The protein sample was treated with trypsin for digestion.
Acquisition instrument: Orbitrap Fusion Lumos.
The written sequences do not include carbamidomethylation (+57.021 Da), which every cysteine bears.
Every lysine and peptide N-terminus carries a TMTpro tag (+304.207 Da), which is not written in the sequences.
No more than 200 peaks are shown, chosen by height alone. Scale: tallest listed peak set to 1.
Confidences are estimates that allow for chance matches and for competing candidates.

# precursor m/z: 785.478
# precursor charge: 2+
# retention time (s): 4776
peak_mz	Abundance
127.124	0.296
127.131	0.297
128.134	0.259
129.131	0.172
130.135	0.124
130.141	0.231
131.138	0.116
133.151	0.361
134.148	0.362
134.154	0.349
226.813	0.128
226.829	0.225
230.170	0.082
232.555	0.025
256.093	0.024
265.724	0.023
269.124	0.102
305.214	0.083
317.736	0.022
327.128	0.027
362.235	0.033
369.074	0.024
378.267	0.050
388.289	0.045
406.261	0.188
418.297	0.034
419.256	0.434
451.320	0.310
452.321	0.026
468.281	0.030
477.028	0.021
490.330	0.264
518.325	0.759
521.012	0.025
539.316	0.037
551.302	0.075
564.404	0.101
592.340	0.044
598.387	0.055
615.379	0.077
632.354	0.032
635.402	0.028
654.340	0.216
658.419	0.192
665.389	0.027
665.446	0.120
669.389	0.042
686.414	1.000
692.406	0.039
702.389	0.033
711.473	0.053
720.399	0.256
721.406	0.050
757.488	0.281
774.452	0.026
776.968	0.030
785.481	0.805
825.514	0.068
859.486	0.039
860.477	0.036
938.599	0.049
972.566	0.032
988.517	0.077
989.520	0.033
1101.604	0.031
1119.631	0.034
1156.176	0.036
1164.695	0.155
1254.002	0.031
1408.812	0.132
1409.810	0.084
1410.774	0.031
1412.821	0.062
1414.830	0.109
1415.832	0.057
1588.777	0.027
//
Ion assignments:
reporter ion 127.124
reporter ion 127.131
reporter ion 128.134
reporter ion 129.131
reporter ion 130.135
reporter ion 130.141
reporter ion 131.138
reporter ion 133.151
reporter ion 134.148
reporter ion 134.154
cleaved tag 305.214
a_1 378.267
b_1 406.261
y_1 451.320
y_1 M+1 452.321
y_2 598.387
b_3 632.354
y_3 711.473
p-NH3(2+) 776.968
p(2+) 785.481
y_4 825.514
b_5 859.486
y_5 938.599
b_6 972.566
b_7 1119.631
y_7 1164.695
Likeliest peptide: TPELNLFK
Match probability: 99%
Modified residues: only the fixed ones
Theoretical neutral mass: 1568.9423 Da
Cleavages seen: 6 of 7
Measured neutral mass: 1568.941 Da